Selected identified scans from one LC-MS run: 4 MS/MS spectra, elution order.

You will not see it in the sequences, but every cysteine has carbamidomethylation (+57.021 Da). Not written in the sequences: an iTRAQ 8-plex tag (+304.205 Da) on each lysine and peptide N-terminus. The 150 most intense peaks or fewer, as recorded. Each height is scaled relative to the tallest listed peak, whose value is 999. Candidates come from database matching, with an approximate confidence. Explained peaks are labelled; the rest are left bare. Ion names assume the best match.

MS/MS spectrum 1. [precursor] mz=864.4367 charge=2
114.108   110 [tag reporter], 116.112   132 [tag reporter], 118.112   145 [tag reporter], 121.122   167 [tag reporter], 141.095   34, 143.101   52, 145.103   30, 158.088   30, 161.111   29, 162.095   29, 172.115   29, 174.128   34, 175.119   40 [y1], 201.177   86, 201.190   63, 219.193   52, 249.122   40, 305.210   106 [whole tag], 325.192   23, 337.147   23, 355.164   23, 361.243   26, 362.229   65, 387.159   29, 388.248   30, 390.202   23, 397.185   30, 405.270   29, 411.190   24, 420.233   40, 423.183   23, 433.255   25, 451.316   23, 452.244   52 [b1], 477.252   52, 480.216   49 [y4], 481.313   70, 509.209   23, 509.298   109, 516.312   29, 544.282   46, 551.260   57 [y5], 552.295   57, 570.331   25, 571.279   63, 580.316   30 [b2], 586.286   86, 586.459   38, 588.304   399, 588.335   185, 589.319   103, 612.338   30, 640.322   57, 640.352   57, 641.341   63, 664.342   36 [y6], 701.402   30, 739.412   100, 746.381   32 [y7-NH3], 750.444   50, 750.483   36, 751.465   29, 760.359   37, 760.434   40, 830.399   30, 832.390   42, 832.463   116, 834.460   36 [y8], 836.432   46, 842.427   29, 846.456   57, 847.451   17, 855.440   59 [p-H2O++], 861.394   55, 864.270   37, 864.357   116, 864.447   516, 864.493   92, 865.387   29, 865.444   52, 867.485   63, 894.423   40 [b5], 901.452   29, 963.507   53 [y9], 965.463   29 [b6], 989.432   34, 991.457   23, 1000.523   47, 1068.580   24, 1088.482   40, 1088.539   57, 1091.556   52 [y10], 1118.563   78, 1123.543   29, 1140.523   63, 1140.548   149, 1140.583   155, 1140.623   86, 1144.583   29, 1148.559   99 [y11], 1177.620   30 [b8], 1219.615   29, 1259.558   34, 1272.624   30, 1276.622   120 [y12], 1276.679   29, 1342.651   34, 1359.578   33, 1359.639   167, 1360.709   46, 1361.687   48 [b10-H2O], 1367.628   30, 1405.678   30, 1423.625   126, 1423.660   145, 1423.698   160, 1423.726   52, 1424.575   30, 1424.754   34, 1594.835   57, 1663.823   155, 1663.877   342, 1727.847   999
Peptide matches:
  M[Oxidation]QGQEAVLAMSSR [fairly confident]
Matched intensity: 17%
Observed mass: 1726.859 Da

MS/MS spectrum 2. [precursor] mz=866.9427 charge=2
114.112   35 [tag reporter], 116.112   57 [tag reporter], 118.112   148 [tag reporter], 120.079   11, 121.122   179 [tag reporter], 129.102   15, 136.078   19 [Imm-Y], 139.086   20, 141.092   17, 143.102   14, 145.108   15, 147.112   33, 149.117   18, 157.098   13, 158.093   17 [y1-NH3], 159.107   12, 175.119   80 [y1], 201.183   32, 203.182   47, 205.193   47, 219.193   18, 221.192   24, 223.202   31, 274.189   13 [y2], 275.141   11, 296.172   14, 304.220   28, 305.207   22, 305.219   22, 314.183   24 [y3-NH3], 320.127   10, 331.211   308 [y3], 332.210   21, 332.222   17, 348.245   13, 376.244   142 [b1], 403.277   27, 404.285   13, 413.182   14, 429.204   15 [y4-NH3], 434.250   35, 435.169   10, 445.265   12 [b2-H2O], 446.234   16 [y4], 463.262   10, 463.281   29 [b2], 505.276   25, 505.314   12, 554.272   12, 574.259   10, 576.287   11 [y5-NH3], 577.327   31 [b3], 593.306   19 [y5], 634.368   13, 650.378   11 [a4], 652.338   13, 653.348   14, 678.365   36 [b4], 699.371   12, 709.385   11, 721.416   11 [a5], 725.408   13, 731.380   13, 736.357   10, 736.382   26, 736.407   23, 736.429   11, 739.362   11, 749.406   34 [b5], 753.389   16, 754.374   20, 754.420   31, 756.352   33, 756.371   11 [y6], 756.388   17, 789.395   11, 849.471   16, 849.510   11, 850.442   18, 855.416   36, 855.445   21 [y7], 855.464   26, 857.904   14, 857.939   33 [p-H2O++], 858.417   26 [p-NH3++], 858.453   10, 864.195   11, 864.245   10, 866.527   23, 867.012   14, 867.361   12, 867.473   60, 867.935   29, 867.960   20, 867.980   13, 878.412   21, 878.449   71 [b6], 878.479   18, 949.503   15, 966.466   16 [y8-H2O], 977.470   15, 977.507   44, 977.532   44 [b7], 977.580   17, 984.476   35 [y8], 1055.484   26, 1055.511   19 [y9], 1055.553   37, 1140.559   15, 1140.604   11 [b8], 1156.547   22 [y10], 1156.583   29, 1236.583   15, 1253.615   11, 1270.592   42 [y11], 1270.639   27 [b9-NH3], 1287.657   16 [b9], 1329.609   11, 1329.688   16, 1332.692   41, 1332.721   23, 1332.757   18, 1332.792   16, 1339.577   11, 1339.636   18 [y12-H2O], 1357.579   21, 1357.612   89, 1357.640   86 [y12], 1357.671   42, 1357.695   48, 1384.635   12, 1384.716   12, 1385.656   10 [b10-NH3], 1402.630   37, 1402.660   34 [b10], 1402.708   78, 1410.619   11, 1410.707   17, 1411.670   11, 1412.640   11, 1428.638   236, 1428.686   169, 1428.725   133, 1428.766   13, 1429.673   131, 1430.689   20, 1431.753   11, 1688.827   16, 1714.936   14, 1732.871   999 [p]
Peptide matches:
  ASNTAEVYFDGVR [confident]
Matched intensity: 49%
Observed mass: 1731.871 Da

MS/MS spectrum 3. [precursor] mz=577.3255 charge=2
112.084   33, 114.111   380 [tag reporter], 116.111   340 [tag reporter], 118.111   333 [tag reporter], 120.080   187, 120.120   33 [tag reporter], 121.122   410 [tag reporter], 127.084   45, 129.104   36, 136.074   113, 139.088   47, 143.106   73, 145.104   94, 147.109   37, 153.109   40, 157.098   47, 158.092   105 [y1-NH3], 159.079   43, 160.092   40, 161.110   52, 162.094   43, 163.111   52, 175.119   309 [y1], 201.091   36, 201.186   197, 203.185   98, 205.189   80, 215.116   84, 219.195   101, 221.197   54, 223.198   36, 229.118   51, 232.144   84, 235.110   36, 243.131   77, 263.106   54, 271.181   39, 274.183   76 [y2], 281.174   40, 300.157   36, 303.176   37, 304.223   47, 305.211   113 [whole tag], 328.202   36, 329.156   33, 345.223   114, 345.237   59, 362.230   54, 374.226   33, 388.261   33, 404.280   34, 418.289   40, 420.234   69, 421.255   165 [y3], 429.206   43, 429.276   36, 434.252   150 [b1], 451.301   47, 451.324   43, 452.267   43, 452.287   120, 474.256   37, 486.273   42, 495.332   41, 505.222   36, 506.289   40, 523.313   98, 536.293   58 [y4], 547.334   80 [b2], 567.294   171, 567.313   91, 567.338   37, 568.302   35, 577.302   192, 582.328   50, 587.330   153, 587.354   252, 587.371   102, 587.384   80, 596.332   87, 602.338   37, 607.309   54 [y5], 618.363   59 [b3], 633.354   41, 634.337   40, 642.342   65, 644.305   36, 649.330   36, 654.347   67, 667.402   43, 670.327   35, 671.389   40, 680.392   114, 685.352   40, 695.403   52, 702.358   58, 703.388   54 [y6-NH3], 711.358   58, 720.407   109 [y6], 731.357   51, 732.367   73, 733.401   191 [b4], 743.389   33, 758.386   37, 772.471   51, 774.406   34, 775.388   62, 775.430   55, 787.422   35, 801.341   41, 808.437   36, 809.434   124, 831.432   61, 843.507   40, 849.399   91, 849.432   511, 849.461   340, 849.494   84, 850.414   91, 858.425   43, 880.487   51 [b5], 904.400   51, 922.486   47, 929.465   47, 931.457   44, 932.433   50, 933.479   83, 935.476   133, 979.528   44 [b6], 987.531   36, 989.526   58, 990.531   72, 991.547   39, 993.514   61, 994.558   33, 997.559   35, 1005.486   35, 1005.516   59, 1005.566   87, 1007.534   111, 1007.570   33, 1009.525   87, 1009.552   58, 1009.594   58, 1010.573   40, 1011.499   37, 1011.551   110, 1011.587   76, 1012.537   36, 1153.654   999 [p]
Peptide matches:
  ELADFVR [fairly confident]
  EIDAFVR [doubtful]
Matched intensity: 32%
Observed mass: 1152.636 Da

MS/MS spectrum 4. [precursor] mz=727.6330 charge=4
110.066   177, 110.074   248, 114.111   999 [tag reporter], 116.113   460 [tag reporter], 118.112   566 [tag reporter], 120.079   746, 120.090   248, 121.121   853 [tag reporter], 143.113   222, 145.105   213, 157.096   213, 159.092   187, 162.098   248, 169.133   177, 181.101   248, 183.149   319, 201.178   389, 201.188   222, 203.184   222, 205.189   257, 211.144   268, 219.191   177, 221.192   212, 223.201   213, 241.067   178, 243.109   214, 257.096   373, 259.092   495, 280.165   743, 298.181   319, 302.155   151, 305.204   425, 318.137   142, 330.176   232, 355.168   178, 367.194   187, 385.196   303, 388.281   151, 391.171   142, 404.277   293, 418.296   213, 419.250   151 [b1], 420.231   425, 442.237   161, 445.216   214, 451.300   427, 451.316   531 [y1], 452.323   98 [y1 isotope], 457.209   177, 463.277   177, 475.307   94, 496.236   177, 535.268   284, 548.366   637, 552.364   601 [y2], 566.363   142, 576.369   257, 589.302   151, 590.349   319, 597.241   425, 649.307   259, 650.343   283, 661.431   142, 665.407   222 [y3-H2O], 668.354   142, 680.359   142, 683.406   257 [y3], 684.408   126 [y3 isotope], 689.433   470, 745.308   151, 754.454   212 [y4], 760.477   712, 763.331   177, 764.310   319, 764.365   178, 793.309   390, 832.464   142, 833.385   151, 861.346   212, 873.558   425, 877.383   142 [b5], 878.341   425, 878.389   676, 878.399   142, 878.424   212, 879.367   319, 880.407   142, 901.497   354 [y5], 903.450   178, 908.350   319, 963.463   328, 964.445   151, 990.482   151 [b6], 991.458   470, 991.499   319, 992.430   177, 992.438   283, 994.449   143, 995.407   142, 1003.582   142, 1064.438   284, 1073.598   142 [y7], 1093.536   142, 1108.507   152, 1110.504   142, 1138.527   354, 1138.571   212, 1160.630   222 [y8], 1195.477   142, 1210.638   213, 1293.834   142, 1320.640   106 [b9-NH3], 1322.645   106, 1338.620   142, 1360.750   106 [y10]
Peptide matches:
  NDNDNIFLSPLSISTAFAMTK [fairly confident]
Matched intensity: 20%
Observed mass: 2906.503 Da

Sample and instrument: Sample origin: Felis catus. Sample details: time: 7 days post-infection. Digest: trypsin. These spectra were measured on TripleTOF 5600.